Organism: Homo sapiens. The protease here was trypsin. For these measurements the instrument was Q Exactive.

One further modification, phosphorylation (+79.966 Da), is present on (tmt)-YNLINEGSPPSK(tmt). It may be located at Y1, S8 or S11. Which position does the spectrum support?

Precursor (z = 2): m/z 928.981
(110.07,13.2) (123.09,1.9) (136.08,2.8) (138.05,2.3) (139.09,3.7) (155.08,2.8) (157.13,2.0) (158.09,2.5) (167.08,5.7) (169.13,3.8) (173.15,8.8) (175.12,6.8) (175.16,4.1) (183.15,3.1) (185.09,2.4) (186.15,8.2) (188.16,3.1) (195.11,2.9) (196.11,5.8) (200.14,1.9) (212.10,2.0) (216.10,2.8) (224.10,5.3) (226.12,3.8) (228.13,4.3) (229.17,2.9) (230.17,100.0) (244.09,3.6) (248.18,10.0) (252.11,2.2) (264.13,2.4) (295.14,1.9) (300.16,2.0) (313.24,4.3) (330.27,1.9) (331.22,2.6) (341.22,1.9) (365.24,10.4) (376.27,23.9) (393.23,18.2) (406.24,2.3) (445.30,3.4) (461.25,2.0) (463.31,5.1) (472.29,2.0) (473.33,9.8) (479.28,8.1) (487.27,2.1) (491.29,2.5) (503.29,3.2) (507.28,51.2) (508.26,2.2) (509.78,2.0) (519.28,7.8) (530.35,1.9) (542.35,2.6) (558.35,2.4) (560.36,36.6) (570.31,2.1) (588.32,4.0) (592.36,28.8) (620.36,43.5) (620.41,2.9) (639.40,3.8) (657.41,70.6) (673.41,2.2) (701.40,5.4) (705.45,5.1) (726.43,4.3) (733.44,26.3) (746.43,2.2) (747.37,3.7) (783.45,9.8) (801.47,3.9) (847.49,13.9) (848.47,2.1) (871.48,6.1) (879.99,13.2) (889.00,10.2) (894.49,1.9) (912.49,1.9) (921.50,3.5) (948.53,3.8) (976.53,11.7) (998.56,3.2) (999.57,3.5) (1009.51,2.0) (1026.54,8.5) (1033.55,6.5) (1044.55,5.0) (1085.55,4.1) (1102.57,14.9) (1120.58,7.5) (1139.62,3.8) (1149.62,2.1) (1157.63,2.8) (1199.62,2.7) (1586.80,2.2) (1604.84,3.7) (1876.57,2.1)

S8 bears the modification, and the peptide is (tmt)-YNLINEGS(ph)PPSK(tmt). y2 at 463.31, y3 at 560.36 and y4 at 657.41 can be explained by S8 but not by S11. When tested against b2 at 507.28, b3 at 620.36 and b4 at 733.44, the placement at S8 holds and the placement at Y1 does not.

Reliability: near certain
Peaks accounted for: 230.17 is intact tag | 657.41 is y4 | 507.28 is b2 | 620.36 is b3 | 560.36 is y3 | 592.36 is a3 | 733.44 is b4 | 376.27 is y1 | 393.23 is b1 | 1102.57 is b8-H3PO4 | 847.49 is b5 | 879.99 is parent-H3PO4++ | 976.53 is b6 | 365.24 is a1 | 783.45 is y6-H3PO4 | 1026.54 is y8-H3PO4 | 479.28 is a2 | 1033.55 is b7 | 167.08 is internal-PS-H2O | 705.45 is a4 | 463.31 is y2 | 726.43 is y5-H3PO4 | 228.13 is internal-NL | 948.53 is a6 | 1139.62 is y9-H3PO4 | 639.40 is y4-H2O | 244.09 is internal-NE | 445.30 is y2-H2O | 195.11 is internal-PP | 216.10 is internal-NE-CO | 136.08 is imm. Y | 1199.62 is b9-H3PO4 | 542.35 is y3-H2O | 185.09 is internal-PS | 341.22 is internal-NLI | 200.14 is internal-NL-CO | 912.49 is y7-H3PO4